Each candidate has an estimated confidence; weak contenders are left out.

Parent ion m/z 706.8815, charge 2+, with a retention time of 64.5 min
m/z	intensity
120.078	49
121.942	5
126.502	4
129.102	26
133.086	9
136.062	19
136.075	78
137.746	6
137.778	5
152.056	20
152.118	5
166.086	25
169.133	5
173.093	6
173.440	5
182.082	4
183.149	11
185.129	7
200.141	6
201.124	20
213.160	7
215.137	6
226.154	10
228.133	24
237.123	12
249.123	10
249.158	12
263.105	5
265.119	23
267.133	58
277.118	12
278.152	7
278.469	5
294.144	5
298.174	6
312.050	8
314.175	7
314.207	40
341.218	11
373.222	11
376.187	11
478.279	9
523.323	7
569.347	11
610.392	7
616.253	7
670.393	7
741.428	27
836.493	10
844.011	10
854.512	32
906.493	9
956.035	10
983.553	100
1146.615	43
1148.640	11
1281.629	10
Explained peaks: 983.553 [b9], 136.075 [imm Y], 267.133 [y2], 120.078 [imm F], 1146.615 [b10], 854.512 [b8], 741.428 [b7], 166.086 [y1], 265.119 [int YT], 201.124 [int VT], 237.123 [int YT-28], 569.347 [b5], 373.222 [b3], 249.123 [y2-18], 226.154 [int PK], 836.493 [b8-18], 523.323 [int PKPVT], 670.393 [b6], 185.129 [int AL], 173.093 [int TA], 298.174 [int PVT]
Putative peptide: FPKPVTALEYTF
ID confidence: confident, 99%
Not ruled out: none
Modifications: none; Elemental formula: C70H101N13O18; Calculated mass: 1411.7388 Da; Precursor error: +6.9 ppm; Protein: Sodium/potassium-transporting ATPase subunit beta-3 (ATP1B3, P54709); Location: 84-95; Species: Homo sapiens; Order not fixed by the main ion series: F1-K3, P4-V5

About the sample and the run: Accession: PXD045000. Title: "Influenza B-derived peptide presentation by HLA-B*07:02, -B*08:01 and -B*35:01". In terms of species, the sample is from Homo sapiens. Conditions of this sample: strain: C1R.B*35:01; material: B-lymphoblastoid cells; genotype: transfected with HLA-B*35:01; treatment: uninfected; extract: HLA class I peptides immunopurified with W6/32 antibody; fraction: pool 5. Digestion: none; peptides measured without protease treatment. Instrument used: Q Exactive.